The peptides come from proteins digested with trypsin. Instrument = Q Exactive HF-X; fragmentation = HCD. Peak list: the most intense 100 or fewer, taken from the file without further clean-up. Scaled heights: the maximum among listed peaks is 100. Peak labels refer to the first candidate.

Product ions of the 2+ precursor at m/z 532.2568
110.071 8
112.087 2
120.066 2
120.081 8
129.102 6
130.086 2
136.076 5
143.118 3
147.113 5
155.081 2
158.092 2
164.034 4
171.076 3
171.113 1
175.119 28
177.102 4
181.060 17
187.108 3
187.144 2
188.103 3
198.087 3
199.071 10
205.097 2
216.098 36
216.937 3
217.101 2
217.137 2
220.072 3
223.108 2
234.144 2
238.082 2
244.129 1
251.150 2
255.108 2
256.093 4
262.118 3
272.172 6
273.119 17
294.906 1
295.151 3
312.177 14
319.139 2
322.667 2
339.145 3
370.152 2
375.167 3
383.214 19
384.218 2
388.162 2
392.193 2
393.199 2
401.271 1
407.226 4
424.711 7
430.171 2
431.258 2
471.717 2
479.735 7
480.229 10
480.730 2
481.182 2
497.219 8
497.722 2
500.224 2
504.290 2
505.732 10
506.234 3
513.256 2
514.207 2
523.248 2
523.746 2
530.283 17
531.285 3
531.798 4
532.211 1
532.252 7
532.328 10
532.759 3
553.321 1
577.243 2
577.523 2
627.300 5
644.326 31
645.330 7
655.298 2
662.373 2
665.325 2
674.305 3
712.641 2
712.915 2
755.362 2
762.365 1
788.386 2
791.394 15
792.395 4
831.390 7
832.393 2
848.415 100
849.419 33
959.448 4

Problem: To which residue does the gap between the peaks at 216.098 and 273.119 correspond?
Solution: Difference 57.021, in line with glycine (G) (residue mass 57.021).

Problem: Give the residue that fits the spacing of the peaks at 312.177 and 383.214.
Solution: Gap: 71.037 | Match: alanine (A) | Residue mass: 71.037

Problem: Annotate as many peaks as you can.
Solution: 175.119 -> y1 +R, 312.177 -> y2 +H, 383.214 -> y3 +A, 530.283 -> y4 +F, 644.326 -> y5 +N, 322.667 -> y5++, 791.394 -> y6 +F, 848.415 -> y7 +G, 424.711 -> y7++, 216.098 -> b2 +SQ, 273.119 -> b3 +G, 158.092 -> y1-NH3, 295.151 -> y2-NH3, 513.256 -> y4-NH3, 627.300 -> y5-NH3, 831.390 -> y7-NH3, 959.448 -> y8-NH3, 480.229 -> y8-NH3++, 198.087 -> b2-H2O, 199.071 -> b2-NH3, 255.108 -> b3-H2O, 256.093 -> b3-NH3, 188.103 -> a2, 523.248 -> precursor-H2O++, 523.746 -> precursor-NH3++, 532.252 -> precursor++, 177.102 -> internal GF-CO, 205.097 -> internal GF, 262.118 -> internal FN, 319.139 -> internal GFN, 110.071 -> immonium H, 112.087 -> immonium R-NH3, 120.081 -> immonium F, 217.101 -> b2 M+1, 384.218 -> y3 M+1, 480.730 -> y8-NH3++ M+1, 531.285 -> y4 M+1, 532.759 -> precursor++ M+1, 645.330 -> y5 M+1, 792.395 -> y6 M+1, 832.393 -> y7-NH3 M+1, 849.419 -> y7 M+1

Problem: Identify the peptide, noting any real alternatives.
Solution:
  SQGFNFAHR 99%

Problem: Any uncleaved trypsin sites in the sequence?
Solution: No, none.

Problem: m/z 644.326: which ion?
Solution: The m/z 644.326 peak is y5, meaning the last 5 residues (NFAHR), charge 1+.